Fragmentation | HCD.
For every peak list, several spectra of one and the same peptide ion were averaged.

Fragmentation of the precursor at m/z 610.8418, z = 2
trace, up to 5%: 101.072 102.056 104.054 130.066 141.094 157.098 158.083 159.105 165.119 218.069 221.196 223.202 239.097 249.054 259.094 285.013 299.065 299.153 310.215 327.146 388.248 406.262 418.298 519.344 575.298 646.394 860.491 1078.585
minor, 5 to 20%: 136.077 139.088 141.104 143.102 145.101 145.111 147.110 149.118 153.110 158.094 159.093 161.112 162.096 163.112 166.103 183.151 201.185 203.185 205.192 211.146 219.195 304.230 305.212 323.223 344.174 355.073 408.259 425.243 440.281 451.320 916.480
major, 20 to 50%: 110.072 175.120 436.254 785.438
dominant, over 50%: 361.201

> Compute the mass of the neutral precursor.
1219.669 Da. Working: subtract the proton mass 1.00728 from the m/z, then multiply by 2.

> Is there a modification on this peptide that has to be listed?
Yes, list an iTRAQ 8-plex tag on the N-terminus.

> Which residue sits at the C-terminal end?
That is arginine (R).

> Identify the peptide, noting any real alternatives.
1. [iTRAQ8plex]-MPIVDWR (0.98)

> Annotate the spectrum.
104.054 is imm. M | 158.094 is y1-NH3 | 159.093 is imm. W | 175.120 is y1 | 183.151 is internal-PI-CO | 211.146 is internal-PI | 305.212 is intact tag | 310.215 is internal-PIV | 344.174 is y2-NH3 | 361.201 is y2 | 408.259 is a1 | 425.243 is internal-PIVD | 436.254 is b1 | 575.298 is y4 | 646.394 is b3 | 785.438 is y6 | 860.491 is b5

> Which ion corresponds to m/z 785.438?
Peak at m/z 785.438, assigned y6: the last 6 residues (PIVDWR), charge 1+.

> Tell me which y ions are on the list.
y1, y2, y4 and y6.

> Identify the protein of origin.
GTPase HflX (hflX, P25519), residues 406 to 412.

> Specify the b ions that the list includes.
b1, b3 and b5.